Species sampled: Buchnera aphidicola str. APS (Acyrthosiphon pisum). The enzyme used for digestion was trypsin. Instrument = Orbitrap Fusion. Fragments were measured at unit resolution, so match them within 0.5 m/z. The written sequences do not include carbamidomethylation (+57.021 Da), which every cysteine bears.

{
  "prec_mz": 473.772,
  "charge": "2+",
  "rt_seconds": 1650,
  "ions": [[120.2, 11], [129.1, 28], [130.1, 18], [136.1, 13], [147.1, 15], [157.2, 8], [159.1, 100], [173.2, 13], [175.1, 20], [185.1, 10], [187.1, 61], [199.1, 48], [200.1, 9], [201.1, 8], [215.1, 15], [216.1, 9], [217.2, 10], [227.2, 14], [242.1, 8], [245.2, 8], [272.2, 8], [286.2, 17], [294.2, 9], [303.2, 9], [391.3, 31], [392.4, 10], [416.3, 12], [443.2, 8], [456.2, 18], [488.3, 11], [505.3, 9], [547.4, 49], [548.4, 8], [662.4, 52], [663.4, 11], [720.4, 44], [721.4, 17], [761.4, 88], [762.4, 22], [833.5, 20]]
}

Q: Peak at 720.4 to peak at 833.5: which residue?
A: A residue mass of 113.1, that of leucine or isoleucine (L/I), matches the observed gap of 113.1.

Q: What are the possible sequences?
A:
1. LLTNNPFK | 99%

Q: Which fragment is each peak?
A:
120.2  F immonium
129.1  y1-18
147.1  y1
199.1  a2
227.2  b2
294.2  y2
391.3  y3
392.4  y3 isotope
488.3  y4-17
505.3  y4
720.4  y6
721.4  y6 isotope
833.5  y7

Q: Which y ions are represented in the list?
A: y1, y2, y3, y4, y6 and y7.

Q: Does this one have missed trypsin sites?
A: Missed cleavages: none.